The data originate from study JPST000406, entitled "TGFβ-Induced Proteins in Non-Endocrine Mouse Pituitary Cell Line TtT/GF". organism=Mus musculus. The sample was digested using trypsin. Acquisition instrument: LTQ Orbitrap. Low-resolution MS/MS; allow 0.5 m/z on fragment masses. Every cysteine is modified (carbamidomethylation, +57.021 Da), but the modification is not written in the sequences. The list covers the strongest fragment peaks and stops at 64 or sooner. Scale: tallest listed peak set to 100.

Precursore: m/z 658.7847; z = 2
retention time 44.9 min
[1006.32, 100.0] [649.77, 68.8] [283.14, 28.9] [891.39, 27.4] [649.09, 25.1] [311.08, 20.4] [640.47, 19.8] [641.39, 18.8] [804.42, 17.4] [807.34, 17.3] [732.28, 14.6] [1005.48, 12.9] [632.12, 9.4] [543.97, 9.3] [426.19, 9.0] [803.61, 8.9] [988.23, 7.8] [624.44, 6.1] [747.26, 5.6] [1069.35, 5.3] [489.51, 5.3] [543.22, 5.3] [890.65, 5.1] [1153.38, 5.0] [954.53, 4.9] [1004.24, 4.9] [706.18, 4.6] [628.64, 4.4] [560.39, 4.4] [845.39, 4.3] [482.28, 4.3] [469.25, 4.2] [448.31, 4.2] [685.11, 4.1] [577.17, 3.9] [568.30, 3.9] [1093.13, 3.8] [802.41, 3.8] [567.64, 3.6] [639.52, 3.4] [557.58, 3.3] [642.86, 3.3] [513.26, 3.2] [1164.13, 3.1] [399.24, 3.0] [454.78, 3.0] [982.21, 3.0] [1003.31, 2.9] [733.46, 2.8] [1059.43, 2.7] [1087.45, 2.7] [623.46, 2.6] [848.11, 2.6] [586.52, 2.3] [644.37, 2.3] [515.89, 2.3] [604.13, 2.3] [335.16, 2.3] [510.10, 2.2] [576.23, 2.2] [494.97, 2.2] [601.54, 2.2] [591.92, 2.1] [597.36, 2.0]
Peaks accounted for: 283.14 = a2, 311.08 = b2, 426.19 = b3, 469.25 = y4, 513.26 = b4, 632.12 = y5, 649.77 = prec-H2O^2, 685.11 = b6, 747.26 = y6, 804.42 = y7, 848.11 = b7, 891.39 = y8, 1006.32 = y9, 1153.38 = y10
Peptide: YFDSGDYNMAK[Label:13C(6)], probability 0.99
Modifications: a heavy SILAC label on K11; Molecular formula: C52[13C]6H79N13O20S; Mass error: +4.7 ppm; Bonds covered: 7 of 10; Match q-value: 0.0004; Neutral mass: 1315.555 Da; Order not shown by the fragments: N8-K11